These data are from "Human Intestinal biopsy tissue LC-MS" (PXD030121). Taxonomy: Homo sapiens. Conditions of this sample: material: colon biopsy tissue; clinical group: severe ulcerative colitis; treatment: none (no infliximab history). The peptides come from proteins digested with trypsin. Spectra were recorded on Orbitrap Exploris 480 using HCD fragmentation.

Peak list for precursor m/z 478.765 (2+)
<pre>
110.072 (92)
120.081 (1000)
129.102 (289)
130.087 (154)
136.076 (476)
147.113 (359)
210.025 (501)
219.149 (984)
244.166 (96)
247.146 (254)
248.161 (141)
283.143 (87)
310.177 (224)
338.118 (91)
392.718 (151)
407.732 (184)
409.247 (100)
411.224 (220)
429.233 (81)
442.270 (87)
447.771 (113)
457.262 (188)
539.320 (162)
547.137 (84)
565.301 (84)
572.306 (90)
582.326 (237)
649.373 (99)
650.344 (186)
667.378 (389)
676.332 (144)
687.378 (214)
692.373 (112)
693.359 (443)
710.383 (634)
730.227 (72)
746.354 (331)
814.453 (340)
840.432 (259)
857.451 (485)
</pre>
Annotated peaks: y1 +K at 147.113, y2 +T at 248.161, y3 +Y at 411.224, y4 +K(+43.01) at 582.326, y5 +Q at 710.383, y6 +F at 857.451, y6²⁺ at 429.233, b2 +VF at 247.146, y1-H2O at 129.102, y1-NH3 at 130.087, y4-NH3 at 565.301, y5-H2O at 692.373, y5-NH3 at 693.359, y6-NH3 at 840.432, a2 at 219.149, F immonium at 120.081, Y immonium at 136.076
Matches:
1. VFQK(+43.01)YTK (confidence 0.90)
PTMs: carbamylation on K4
Molecular formula: C45H69N11O12
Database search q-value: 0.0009
Protein match: Annexin A1 (ANXA1, P04083)
Measured neutral mass: 955.515 Da